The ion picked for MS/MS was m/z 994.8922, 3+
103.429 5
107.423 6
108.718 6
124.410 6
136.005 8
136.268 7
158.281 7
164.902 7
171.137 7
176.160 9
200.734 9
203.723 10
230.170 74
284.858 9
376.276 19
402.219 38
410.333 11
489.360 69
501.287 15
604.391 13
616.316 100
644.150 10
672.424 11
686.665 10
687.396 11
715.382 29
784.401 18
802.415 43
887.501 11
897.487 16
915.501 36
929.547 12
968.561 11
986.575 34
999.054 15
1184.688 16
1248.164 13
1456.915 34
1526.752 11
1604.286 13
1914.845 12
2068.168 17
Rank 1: (+229.16)-GDVDVSLPNVEGDLK(+229.16)GPEVDIK(+229.16) (0.50); alternatively (+229.16)-GDVDVSLPNVEGDLK(+229.16)GPEVDLK(+229.16) (0.50)
Mass alone cannot separate the I and L versions.
Observed mass: 2981.655 Da
Peaks accounted for under the best match: 616.32 b4, 230.17 whole tag, 489.36 y2, 802.42 b6, 402.22 b2, 915.50 b7, 986.58 y7, 1456.92 y9, 715.38 b5, 376.28 y1, 784.40 b6-H2O, 2068.17 y15, 897.49 b7-H2O, 999.05 b15++, 501.29 b3, 604.39 y3, 929.55 y6, 968.56 y7-H2O, 672.42 y8++, 1526.75 b13, 887.50 a7

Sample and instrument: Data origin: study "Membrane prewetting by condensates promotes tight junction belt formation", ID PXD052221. The sample originates from Canis lupus familiaris. Experimental condition: strain: MDCK-II. Protein digestion was performed with trypsin. The experiment used Orbitrap Fusion Lumos as its mass spectrometer.